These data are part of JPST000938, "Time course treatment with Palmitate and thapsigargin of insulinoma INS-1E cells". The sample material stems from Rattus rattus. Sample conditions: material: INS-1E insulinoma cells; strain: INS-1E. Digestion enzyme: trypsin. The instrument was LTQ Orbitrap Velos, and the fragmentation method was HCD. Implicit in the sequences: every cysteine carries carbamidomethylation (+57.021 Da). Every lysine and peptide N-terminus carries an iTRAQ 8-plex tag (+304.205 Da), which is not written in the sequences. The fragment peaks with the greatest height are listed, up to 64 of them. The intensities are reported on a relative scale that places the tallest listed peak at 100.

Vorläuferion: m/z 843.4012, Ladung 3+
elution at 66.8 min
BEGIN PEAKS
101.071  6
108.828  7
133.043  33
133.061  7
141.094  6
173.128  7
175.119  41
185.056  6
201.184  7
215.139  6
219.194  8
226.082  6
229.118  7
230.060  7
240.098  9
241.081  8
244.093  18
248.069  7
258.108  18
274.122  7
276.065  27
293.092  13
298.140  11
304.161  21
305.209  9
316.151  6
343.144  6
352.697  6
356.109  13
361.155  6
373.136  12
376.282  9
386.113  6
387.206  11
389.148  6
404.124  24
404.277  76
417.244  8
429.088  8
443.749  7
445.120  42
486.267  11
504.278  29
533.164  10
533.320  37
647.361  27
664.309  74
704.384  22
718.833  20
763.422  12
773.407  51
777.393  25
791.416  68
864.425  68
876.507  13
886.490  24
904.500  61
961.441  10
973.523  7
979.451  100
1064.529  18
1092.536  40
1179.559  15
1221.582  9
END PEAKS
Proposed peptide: VENGSLCDQEIDSICSIER
Confidence: firm
Mods: only the fixed ones | Molecular formula: C95[13C]7H170N29[15N]O40S2 | Calculated mass: 2527.1837 Da | Matched intensity: 85% | From protein: Phosphatidylinositol 3,4,5-trisphosphate 3-phosphatase and dual-specificity protein phosphatase PTEN (Pten, O54857) | Protein positions: 290-308
Identified fragments:
imm. Q 101.071
imm. C(cam) 133.043
y1 175.119
int. EN-H2O 226.082
int. ID 229.118
int. CS-H2O 230.060
int. QE-H2O 240.098
int. EN 244.093
int. CS 248.069
int. QE 258.108
int. LC 274.122
int. CD 276.065
int. IDS-H2O 298.140
y2 304.161
cleaved tag 305.209
int. IDS 316.151
int. SLC-H2O 343.144
int. SLC 361.155
int. DQE 373.136
a1 376.282
int. LCD 389.148
int. CDQ 404.124
b1 404.277
y3 417.244
y4-H2O 486.267
y4 504.278
int. CDQE 533.164
b2 533.320
b3 647.361
y5 664.309
b4 704.384
a5 763.422
b5-H2O 773.407
y6 777.393
b5 791.416
y7 864.425
a6 876.507
b6-H2O 886.490
b6 904.500
y8-H2O 961.441
y8 979.451
b7 1064.529
y9 1092.536
b8 1179.559
y10 1221.582